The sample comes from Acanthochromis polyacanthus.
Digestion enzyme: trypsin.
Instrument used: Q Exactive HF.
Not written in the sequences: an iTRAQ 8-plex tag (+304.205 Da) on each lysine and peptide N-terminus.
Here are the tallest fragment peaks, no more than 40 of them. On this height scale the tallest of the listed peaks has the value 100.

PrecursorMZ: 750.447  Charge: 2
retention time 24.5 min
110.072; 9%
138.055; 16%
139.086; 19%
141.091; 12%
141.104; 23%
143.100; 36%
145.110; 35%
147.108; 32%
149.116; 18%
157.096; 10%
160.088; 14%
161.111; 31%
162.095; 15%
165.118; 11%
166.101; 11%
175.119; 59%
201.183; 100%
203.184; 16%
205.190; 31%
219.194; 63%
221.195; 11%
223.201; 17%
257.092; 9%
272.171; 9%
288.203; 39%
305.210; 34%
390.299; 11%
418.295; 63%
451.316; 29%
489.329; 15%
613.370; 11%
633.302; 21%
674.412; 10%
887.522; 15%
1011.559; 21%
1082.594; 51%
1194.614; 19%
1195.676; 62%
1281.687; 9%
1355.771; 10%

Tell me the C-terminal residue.
R (arginine).

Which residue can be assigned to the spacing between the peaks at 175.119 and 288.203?
Measured gap 113.084 versus residue mass 113.084: a match to leucine or isoleucine (L/I).

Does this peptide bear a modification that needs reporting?
No.

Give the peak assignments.
175.12 -> y1; 288.20 -> y2; 613.37 -> y5; 1011.56 -> y9; 1082.59 -> y10; 418.30 -> b1; 489.33 -> b2; 674.41 -> b4; 887.52 -> b6; 1195.68 -> b9-NH3; 390.30 -> a1; 305.21 -> cleaved tag

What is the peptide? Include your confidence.
LAGQVNPVELR, probability 99%